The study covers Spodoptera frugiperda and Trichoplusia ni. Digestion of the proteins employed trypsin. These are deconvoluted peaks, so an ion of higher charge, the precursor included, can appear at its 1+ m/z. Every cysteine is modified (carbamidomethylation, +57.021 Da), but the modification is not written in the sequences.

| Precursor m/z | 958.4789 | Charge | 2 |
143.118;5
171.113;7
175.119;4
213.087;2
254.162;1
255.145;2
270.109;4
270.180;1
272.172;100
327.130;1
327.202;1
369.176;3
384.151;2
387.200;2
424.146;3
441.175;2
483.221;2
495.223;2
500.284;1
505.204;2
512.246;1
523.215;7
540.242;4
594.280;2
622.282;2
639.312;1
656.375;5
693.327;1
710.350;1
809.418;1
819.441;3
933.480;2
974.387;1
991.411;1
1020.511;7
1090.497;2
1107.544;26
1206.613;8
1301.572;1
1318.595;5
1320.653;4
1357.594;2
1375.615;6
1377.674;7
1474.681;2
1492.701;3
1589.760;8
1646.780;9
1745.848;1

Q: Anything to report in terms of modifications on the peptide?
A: No, none.

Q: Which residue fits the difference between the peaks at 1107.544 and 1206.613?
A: With a residue mass of 99.068, valine (V) matches the gap of 99.069.

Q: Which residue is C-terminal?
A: Arginine (R).

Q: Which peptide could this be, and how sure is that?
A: AVVGPDGNVSSNYGVIDPR
Match confidence: high, 99%

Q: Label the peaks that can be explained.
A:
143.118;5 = a2+
171.113;7 = b2+
175.119;4 = y1+
213.087;2 = PD internal
254.162;1 = y2-H2O+
255.145;2 = y2-NH3+
270.109;4 = GPD internal
270.180;1 = b3+
272.172;100 = y2+
327.130;1 = GPDG internal
327.202;1 = b4+
369.176;3 = VGPD internal
384.151;2 = PDGN internal
387.200;2 = y3+
424.146;3 = ?
441.175;2 = ?
483.221;2 = PDGNV internal
495.223;2 = ?
500.284;1 = y4+
505.204;2 = ?
512.246;1 = ?
523.215;7 = ?
540.242;4 = ?
594.280;2 = ?
622.282;2 = ?
639.312;1 = ?
656.375;5 = y6+
693.327;1 = b8-NH3+
710.350;1 = b8+
809.418;1 = b9+
819.441;3 = y7+
933.480;2 = y8+
974.387;1 = ?
991.411;1 = ?
1020.511;7 = y9+
1090.497;2 = ?
1107.544;26 = y10+
1206.613;8 = y11+
1301.572;1 = ?
1318.595;5 = ?
1320.653;4 = y12+
1357.594;2 = ?
1375.615;6 = ?
1377.674;7 = y13+
1474.681;2 = y14-H2O+
1492.701;3 = y14+
1589.760;8 = y15+
1646.780;9 = y16+
1745.848;1 = y17+

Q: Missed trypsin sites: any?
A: No site was missed.

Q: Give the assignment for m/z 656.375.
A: m/z 656.375: y6+, the last 6 residues (GVIDPR), charge 1+.

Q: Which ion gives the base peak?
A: The peak at m/z 272.172 is y2+: the last 2 residues (PR), charge 1+.

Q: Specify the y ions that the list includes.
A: y1, y2, y3, y4, y6, y7, y8, y9, y10, y11, y12, y13, y14, y15, y16 and y17.